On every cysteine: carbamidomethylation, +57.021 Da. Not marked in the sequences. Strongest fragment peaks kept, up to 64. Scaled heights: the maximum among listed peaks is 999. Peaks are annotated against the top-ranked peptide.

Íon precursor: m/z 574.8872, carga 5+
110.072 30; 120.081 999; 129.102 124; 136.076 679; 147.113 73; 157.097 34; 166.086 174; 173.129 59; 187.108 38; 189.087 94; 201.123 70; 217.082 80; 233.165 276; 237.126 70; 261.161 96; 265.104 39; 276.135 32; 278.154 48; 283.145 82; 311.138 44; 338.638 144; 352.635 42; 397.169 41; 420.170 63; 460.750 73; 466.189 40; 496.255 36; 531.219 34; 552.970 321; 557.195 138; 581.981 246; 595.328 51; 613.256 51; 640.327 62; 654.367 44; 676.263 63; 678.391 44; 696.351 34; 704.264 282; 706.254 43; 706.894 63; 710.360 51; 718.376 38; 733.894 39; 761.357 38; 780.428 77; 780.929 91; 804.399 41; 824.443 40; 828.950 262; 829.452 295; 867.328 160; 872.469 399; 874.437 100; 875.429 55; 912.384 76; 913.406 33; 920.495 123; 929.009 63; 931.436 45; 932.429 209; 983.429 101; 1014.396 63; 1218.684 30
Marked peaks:
110.07: Imm-H
120.08: Imm-F
129.10: y1-18
136.08: Imm-Y
147.11: y1
173.13: internal IS-28
201.12: internal IS
233.17: internal FI-28
261.16: internal FI
278.15: y2
283.15: internal FY-28
311.14: internal FY
352.64: b5^2
397.17: b3
460.75: y8^2
496.26: y4
552.97: y15^3
557.20: b4
581.98: y16^3
595.33: y5
704.26: b5
706.89: y13^2
710.36: y6
780.43: y14^2
780.93: y14^2 iso1
828.95: y15^2
829.45: y15^2 iso1
867.33: b6
872.47: y16^2
920.50: y8
929.01: y17^2
1014.40: b7
1218.68: y11
Leading candidate: VHCCFYFISPFGHGLKPLDVAFMK, very strong, 99%
PTMs: only the fixed ones
Molecular formula: C136H196N32O31S3
Monoisotopic mass: 2869.3906 Da
Mass error: +3.1 ppm
Explained intensity: 73%
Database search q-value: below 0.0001
Protein match: Septin-2 (Septin2, P42208)
Residues: 146-169
Organism: Mus musculus
Measured neutral mass: 2869.400 Da

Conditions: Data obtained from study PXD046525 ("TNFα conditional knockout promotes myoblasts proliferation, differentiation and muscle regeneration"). Species of origin: Mus musculus. Conditions of this sample: material: primary myoblasts; genotype: floxed control (Tnf flox); time: 2 days differentiation; extract: cytoplasmic protein fraction. Protease for the digest: trypsin. The spectra come from Orbitrap Exploris 480, and fragmentation was by HCD.